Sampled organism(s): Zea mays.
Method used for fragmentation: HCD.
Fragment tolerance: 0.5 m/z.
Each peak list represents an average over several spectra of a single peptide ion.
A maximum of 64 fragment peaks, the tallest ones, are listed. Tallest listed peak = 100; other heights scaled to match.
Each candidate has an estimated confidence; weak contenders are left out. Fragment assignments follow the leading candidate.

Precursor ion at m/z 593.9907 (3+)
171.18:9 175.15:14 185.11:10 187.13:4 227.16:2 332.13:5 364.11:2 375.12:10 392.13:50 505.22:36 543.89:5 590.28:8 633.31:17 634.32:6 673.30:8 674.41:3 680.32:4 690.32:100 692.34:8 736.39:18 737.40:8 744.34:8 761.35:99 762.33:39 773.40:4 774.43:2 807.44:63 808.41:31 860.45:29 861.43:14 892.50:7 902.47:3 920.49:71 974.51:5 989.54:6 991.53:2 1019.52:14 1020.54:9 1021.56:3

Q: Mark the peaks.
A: y1 +R at 175.15, y3 +GC(cam) at 392.13, y4 +L at 505.22, y5 +Q at 633.31, y6 +G at 690.32, y7 +A at 761.35, y8 +V at 860.45, b6 at 736.39, b7 +A at 807.44, b8 +L at 920.49, b9 +V at 1019.52, y3-NH3 at 375.12, y6-NH3 at 673.30, y7-NH3 at 744.34, b8-H2O at 902.47, y5 iso1 at 634.32, y6-NH3 iso1 at 674.41, b6 iso1 at 737.40, y7 iso1 at 762.33, b7 iso1 at 808.41, y8 iso1 at 861.43, b9 iso1 at 1020.54

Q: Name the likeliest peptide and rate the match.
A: KPSYLFALVAGQLGC(cam)R
Confidence: very high, 99%

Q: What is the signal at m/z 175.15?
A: You are looking at y1 at m/z 175.15, which corresponds to the last residue (R), charge 1+.

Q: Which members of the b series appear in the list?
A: b6, b7, b8 and b9.

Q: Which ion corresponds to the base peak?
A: What appears at m/z 690.32 is y6, namely the last 6 residues (GQLGCR), charge 1+.